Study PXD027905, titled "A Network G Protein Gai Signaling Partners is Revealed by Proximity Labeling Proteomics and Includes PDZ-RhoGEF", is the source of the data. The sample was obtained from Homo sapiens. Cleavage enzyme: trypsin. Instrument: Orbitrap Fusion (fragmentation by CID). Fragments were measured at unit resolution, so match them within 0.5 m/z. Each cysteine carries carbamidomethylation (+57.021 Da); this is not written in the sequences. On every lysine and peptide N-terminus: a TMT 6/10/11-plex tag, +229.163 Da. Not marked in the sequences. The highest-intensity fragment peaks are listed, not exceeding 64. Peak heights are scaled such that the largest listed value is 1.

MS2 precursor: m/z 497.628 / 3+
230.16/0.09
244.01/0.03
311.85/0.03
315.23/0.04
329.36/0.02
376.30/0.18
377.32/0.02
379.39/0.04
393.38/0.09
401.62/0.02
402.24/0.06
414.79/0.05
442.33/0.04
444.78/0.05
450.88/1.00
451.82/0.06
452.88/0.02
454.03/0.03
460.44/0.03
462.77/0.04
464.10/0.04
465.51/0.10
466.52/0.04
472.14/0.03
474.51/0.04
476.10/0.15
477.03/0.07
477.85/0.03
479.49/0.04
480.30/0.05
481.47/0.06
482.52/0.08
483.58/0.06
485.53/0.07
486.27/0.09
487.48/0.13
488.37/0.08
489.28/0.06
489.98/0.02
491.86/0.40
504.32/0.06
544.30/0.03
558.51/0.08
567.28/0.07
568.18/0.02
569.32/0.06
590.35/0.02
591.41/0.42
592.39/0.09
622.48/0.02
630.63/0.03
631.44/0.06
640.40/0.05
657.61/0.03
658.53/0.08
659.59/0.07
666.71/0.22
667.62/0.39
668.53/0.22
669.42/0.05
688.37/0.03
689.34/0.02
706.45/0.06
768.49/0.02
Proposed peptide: RLSAQDSQK
Reliability: 99%
Other possibilities: n/a
Modifications: only the fixed ones | Formula: C57[13C]8H113N17[15N]2O20 | Calculated mass: 1489.8618 Da | Explained intensity: 42% | Bonds covered: 4 of 8 | Residues the ladder does not order: R1-Q5
Ions assigned: 450.88 (b6++) | 591.41 (y3+) | 491.86 (prec-H2O+++) | 376.30 (y1+) | 592.39 (y3+ M+1) | 393.38 (b5++) | 486.27 (y2-H2O+) | 504.32 (y2+) | 706.45 (y4+) | 377.32 (y1+ M+1)